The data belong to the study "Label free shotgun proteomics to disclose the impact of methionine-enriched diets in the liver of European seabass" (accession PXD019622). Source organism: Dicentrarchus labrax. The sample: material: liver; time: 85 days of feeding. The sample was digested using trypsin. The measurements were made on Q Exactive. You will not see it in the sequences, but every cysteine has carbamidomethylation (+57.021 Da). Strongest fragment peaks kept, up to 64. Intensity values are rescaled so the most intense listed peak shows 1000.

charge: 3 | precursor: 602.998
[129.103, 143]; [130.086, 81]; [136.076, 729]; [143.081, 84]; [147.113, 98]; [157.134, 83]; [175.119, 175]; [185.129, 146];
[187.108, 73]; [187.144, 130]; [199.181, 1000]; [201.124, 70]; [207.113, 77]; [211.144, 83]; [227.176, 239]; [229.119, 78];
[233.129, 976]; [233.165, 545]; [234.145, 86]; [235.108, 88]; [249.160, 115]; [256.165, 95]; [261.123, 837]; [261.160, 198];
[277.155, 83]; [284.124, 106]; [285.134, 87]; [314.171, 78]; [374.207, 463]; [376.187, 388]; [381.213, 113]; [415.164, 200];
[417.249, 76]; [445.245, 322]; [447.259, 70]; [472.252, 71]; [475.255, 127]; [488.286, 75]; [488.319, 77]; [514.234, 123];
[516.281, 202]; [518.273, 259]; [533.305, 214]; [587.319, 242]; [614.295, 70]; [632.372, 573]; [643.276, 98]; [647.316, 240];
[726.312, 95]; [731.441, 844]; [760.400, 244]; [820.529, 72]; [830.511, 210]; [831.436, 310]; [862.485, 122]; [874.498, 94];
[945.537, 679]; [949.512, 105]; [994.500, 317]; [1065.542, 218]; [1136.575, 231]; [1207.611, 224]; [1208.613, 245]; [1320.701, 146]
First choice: LIPYLAAAYALEHFSK
How sure: secure
Elemental formula: C88H131N19O22
Explained intensity: 43%
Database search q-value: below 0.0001
Observed mass: 1805.972 Da
Fragment assignments:
a2 199.181
Y immonium 136.076
internal IPY 374.207
internal PYLA 445.245
y8 994.500
y7 831.436
y4 518.273
y11 13C 1208.613
y6 760.400
internal PYLAAA 587.319
y5 647.316
b2 227.176
y10 1136.575
y11 1207.611
y9 1065.542
internal PYLAA 516.281
y12 1320.701
y1-H2O 129.103
y3 381.213
y1 147.113
internal LAA 256.165
y2 234.145
y1-NH3 130.086
internal ALE 314.171
Looks chimeric with: FLDVVVSALSR/2 at m/z 603.35, with y1 175.119, b2 261.160, b3 376.187, b4 475.255, y5 533.305, y6 632.372, y7 731.441, y8 830.511, y9 945.537